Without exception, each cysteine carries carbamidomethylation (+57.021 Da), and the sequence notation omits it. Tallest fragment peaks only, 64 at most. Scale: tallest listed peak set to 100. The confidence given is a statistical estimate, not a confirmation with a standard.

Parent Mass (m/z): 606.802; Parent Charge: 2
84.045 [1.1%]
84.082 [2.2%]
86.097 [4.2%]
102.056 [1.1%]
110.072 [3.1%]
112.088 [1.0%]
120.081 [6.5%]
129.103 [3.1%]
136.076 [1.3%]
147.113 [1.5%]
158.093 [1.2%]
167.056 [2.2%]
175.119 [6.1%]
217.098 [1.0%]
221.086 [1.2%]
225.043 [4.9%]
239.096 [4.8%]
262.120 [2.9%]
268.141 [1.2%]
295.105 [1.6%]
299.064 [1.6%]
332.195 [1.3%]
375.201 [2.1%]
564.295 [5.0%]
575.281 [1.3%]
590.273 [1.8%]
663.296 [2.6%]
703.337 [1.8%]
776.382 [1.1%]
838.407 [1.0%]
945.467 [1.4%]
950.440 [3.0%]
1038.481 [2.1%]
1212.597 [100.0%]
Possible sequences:
  [Gln->pyro-Glu]-QRLEQAEAER 90%
PTMs: cyclisation to pyroglutamate on the N-terminus
Elemental formula: C49H81N17O19
Matched intensity: 70%
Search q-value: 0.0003
Residues whose order the peaks leave open: Q1-R2, L3-E4, A6-E7, A8-E9
Marked peaks:
175.119 → y(1)
375.201 → y(3)
575.281 → y(5)
703.337 → y(6)
945.467 → y(8)
268.141 → b(2)
838.407 → b(7)
1038.481 → b(9)
158.093 → y(1)-NH3
84.045 → a(1)
1212.597 → p
86.097 → imm L/I
102.056 → imm E
112.088 → imm R-NH3

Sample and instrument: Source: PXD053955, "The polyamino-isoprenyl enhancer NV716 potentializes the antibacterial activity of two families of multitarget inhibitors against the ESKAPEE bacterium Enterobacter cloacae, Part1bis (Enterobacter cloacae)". Material from Enterobacter cloacae was analysed. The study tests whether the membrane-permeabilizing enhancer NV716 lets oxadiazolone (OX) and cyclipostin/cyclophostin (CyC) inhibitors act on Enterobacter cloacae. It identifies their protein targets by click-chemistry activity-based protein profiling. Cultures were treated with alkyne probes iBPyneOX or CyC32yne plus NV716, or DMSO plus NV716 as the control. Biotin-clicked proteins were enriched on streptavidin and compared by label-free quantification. Experimental condition: strain: ATCC 23355; material: cell lysate; extract: streptavidin enrichment of click-labelled proteins. Protease: trypsin. What were the spectra measured on? Q Exactive Plus. Charge deconvolution was applied to those fragments whose charge was readable.